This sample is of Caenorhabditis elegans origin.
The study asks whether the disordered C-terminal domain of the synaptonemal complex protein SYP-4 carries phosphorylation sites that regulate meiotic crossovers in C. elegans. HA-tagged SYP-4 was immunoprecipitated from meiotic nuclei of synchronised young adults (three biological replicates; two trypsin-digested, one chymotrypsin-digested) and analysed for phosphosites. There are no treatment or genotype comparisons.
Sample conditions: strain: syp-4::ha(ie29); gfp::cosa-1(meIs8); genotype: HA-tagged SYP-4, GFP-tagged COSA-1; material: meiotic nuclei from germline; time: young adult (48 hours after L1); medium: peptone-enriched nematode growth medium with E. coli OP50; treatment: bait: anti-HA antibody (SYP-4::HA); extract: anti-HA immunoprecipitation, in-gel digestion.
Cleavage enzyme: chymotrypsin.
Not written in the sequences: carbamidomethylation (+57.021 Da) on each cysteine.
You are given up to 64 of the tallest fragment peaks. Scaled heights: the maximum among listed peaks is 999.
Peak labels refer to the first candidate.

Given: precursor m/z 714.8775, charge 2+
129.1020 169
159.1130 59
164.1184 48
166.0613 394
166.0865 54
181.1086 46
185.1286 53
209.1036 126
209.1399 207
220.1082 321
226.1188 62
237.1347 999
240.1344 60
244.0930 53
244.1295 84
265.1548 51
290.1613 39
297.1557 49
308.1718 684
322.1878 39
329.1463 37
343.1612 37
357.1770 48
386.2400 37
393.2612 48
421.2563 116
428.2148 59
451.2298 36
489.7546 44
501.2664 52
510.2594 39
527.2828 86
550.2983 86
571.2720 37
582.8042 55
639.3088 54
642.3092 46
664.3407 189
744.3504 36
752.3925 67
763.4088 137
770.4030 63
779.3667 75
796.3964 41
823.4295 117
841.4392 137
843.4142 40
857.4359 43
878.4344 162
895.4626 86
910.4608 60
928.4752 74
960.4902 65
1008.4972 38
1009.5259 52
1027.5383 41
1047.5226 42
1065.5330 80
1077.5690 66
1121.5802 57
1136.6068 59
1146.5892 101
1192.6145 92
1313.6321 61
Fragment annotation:
166.0865  y1 +F
265.1548  y2 +V
1008.4972  y9
1121.5802  y10 +I
1192.6145  y11 +A
237.1347  b2 +VH
308.1718  b3 +A
421.2563  b4 +I
550.2983  b5 +E
664.3407  b6 +N
763.4088  b7 +V
878.4344  b8 +D
1077.5690  b10 +KA
582.8042  b11²⁺ +S
290.1613  b3-H2O
1146.5892  b11-H2O
209.1399  a2
393.2612  a4
181.1086  internal-HA-CO
185.1286  internal-AI
209.1036  internal-HA
244.0930  internal-EN
244.1295  internal-DK
322.1878  internal-HAI
329.1463  internal-NVD
343.1612  internal-ENV
357.1770  internal-IEN
386.2400  internal-KASV
428.2148  internal-AIEN
451.2298  internal-HAIE
ID: VHAIENVDKASVF
Estimated confidence: 0.99
Formula: C64H101N17O20
Calculated mass: 1427.7409 Da
Intensity explained: 58%
Cleavages seen: 10 of 12
Source protein: Peptidase S1 domain-containing protein (try-14, Q9GPA1)
Protein positions: 260-272
Protein's organism: Caenorhabditis elegans
Residues whose order the peaks leave open: V1-H2, K9-A10